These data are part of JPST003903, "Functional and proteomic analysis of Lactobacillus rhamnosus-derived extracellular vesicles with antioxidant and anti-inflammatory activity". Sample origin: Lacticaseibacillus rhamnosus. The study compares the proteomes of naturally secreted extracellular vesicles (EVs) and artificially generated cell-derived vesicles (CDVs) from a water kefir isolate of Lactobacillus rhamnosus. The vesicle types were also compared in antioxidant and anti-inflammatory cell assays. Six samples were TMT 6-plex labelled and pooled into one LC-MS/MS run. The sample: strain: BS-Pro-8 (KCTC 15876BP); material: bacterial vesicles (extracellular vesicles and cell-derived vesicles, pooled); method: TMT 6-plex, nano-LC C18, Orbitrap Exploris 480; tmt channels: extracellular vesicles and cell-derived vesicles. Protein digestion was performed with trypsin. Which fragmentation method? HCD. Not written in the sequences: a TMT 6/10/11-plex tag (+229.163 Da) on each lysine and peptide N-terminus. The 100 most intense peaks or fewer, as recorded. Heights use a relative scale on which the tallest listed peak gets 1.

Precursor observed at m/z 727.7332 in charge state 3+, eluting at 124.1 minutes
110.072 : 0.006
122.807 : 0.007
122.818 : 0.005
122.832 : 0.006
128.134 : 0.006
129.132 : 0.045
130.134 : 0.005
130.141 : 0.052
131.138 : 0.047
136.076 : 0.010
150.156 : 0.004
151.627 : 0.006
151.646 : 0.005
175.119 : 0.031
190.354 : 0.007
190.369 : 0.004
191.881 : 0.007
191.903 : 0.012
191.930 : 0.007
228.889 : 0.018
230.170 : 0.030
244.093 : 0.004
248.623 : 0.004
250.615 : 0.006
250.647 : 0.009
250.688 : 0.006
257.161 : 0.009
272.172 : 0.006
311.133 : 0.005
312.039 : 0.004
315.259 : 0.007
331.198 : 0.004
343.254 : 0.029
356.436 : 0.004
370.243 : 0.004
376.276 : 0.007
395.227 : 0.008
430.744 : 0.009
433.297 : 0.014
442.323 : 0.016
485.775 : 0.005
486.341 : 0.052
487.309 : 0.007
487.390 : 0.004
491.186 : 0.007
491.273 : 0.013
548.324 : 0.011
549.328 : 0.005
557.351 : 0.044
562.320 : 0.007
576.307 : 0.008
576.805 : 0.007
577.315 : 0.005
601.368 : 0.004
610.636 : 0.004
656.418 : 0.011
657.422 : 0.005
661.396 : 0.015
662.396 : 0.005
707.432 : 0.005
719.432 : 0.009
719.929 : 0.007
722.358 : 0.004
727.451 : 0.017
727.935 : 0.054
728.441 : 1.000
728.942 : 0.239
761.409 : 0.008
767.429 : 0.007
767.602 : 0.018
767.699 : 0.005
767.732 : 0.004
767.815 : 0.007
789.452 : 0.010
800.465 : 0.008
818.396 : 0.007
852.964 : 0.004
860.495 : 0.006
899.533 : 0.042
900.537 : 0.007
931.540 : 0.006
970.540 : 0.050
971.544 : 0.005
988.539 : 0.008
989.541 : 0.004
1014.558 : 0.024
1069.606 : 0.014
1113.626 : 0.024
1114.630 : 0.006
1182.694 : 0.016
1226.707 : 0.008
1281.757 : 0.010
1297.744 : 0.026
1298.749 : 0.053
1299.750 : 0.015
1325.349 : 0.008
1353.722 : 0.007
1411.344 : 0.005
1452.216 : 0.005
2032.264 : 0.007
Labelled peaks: 130.141 = tag reporter, 970.540 = b(7)-H2O, 131.138 = tag reporter, 129.132 = tag reporter, 230.170 = cleaved tag, 433.297 = y(2), 548.324 = y(3), 789.452 = b(5), 136.076 = immonium Y, 988.539 = b(7), 562.320 = b(3), 376.276 = y(1), 128.134 = tag reporter, 931.540 = y(7), 130.134 = tag reporter, 549.328 = y(3) isotope, 971.544 = b(7)-H2O isotope, 989.541 = b(7) isotope
Top candidate: ANFVQAQYVAAQIDGK
ID confidence: very likely
Modified residues: only the fixed ones | Formula: C93[13C]8H159N23[15N]2O28 | Precursor error: -10.0 ppm | Explained intensity: 13% | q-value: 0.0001 | Observed mass: 2180.178 Da | Order not fixed by the main ion series: A1-F3, V4-Q5, A6-Q7, Y8-V9, A10-I13
Further peaks fit a co-eluting peptide: LVDVAQDVIVR (2+), giving 175.119 = y(1), 442.323 = b(2), 486.341 = y(4), 557.351 = b(3), 601.368 = y(5), 656.418 = b(4), 727.451 = b(5), 800.465 = y(7), 899.533 = y(8), 1014.558 = y(9), 1069.606 = b(8), 1113.626 = y(10), 1182.694 = b(9), 1281.757 = b(10)